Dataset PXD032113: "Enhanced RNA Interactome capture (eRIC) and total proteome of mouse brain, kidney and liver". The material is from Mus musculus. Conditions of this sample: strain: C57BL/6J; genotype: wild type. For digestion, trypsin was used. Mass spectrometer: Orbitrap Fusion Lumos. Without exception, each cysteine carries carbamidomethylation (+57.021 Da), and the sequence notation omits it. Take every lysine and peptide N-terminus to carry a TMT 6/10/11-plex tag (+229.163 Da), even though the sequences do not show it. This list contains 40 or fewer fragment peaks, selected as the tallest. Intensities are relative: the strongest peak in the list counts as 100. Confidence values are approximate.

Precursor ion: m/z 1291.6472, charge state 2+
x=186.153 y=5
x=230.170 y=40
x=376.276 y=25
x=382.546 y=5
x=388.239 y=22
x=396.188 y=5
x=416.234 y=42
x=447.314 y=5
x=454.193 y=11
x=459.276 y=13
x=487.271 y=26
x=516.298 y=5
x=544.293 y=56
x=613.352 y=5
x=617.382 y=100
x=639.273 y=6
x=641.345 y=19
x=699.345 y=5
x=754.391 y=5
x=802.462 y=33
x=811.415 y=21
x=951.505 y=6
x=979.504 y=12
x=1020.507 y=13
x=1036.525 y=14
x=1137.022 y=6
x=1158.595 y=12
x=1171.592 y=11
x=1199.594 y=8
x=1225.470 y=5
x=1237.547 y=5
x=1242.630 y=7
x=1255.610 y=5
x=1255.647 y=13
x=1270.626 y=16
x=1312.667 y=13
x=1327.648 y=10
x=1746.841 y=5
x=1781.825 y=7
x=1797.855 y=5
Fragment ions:
mz,ion
230.170,whole tag
376.276,y1
388.239,a2
416.234,b2
447.314,y2
454.193,internal PP[+15.9949]GAD
459.276,a3
487.271,b3
516.298,a4
544.293,b4
613.352,a5
617.382,y4
641.345,b5
754.391,b6
802.462,y6
811.415,b7
1158.595,y10
1171.592,a11
1199.594,b11
1242.630,a12
1255.647,y11
1270.626,b12
1312.667,y12
1327.648,b13
Possible sequences:
#1 GEAGPP[+15.9949]GP[+15.9949]AGFAGPP[+15.9949]GADGQP[+15.9949]GAK 70%